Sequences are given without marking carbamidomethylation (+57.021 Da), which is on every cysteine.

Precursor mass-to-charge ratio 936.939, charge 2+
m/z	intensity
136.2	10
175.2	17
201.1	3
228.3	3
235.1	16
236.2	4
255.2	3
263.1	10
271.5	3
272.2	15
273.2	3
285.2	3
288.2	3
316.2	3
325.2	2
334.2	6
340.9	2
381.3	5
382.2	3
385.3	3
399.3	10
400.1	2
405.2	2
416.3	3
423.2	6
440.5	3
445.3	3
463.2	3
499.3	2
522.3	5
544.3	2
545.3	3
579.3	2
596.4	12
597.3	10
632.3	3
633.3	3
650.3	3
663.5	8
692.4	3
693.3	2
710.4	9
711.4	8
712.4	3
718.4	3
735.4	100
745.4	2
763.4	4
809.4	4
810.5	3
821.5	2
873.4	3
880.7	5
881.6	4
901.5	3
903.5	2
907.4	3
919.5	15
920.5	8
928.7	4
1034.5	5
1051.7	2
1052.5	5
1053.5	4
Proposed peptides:
1. YVAEDNEGN[Deamidated]AVNPNLPR (0.60)
2. YVAEDNEGNAVN[Deamidated]PNLPR (0.20)
3. something unlisted (0.20)
Observed mass: 1871.863 Da
Marked peaks for the leading candidate:
y(1) 175.2
y(2) 272.2
y(3) 385.3
y(4) 499.3
y(5) 596.4
y(6) 710.4
y(7) 809.4
y(10) 1052.5
b(2) 263.1
b(3) 334.2
b(4) 463.2
y(2)-NH3 255.2
y(10)-H2O 1034.5
b(3)-H2O 316.2
b(4)-H2O 445.3
a(2) 235.1
y(10)+i 1053.5

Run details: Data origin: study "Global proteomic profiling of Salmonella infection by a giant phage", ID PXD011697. Sample species: Salmonella phage SPN3US. Enzyme: trypsin. The spectra were recorded on Orbitrap Fusion Lumos. Low-resolution MS/MS; allow 0.5 m/z on fragment masses.